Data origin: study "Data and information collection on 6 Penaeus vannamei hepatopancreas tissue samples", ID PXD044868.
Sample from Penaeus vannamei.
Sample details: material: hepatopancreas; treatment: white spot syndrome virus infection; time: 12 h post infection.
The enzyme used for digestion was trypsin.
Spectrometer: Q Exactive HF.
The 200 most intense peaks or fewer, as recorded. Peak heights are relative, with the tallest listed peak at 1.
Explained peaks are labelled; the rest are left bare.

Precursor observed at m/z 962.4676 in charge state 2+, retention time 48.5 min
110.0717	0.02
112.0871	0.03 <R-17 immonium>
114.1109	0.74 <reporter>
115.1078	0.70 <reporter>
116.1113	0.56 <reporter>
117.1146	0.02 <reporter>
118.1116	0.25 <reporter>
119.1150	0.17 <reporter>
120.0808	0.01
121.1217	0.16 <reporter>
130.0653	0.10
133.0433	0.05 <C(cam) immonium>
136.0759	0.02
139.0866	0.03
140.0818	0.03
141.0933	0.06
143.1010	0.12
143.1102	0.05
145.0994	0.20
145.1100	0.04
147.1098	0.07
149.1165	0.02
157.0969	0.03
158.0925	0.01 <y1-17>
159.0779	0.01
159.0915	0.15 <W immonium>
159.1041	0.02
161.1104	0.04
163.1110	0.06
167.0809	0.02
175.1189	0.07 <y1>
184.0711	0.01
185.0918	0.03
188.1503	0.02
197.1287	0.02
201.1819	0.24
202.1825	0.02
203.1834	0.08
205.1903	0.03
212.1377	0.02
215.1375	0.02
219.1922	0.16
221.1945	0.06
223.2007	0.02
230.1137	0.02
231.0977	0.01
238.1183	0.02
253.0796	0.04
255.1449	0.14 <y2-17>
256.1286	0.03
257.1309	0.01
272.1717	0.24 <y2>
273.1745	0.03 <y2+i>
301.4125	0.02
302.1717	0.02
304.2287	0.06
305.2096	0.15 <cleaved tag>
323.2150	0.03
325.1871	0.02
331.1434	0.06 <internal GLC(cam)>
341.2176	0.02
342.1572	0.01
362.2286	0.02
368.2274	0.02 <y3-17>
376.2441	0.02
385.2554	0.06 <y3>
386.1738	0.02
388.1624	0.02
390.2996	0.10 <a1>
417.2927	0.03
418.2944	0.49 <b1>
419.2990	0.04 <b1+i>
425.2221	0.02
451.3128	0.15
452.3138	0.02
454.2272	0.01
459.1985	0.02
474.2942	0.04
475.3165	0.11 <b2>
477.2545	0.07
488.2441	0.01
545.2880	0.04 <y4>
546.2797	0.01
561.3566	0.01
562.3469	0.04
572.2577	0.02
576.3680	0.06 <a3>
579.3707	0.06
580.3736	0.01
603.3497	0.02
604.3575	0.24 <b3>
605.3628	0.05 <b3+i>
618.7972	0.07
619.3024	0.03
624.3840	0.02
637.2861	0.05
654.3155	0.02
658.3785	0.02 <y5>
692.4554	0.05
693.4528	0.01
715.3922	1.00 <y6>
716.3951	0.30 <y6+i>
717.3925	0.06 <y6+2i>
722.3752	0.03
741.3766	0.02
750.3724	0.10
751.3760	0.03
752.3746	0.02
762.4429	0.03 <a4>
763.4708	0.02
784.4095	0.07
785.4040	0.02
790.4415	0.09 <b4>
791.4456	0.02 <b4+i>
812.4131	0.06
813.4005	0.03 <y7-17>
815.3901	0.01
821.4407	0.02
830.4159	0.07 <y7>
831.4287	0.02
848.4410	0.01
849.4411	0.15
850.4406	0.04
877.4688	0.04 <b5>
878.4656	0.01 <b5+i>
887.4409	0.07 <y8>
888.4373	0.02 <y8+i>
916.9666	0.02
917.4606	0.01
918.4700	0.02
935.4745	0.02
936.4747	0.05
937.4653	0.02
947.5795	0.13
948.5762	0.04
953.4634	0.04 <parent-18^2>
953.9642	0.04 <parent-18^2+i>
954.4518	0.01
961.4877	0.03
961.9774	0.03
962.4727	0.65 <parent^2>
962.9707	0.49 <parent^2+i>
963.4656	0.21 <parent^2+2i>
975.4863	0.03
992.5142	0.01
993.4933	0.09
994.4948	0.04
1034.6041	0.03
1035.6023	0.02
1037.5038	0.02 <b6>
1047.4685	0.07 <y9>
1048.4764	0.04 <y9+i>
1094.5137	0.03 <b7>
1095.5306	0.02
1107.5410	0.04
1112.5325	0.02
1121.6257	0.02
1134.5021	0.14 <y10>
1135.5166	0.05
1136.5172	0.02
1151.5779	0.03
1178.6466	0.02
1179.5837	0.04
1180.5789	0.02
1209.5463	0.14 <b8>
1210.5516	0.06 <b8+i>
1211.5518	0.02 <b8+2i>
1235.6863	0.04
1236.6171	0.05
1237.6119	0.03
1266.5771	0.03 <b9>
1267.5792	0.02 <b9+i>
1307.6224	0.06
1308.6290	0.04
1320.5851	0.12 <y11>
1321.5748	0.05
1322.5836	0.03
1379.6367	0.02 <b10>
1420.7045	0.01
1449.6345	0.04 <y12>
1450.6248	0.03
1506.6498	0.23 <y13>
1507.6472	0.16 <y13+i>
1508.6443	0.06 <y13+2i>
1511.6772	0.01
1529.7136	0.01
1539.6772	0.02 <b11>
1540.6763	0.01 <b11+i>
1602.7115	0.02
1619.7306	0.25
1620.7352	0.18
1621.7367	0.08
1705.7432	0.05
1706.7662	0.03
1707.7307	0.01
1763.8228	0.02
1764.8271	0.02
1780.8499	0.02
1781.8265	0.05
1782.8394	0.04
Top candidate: (itraq8)-LGEWSC(cam)GN(deam)GLC(cam)IPR
Match confidence: 99%
Mods: an iTRAQ 8-plex tag on the N-terminus, carbamidomethylation on C6, deamidation on N8 and carbamidomethylation on C11; Molecular formula: C75[13C]7H130N23[15N]O25S2; Monoisotopic mass: 1922.9286 Da; Source protein: Putative low-density lipoprotein receptor-related protein 2-like (C7M84_024484, A0A3R7MI68); Order not fixed by the main ion series: none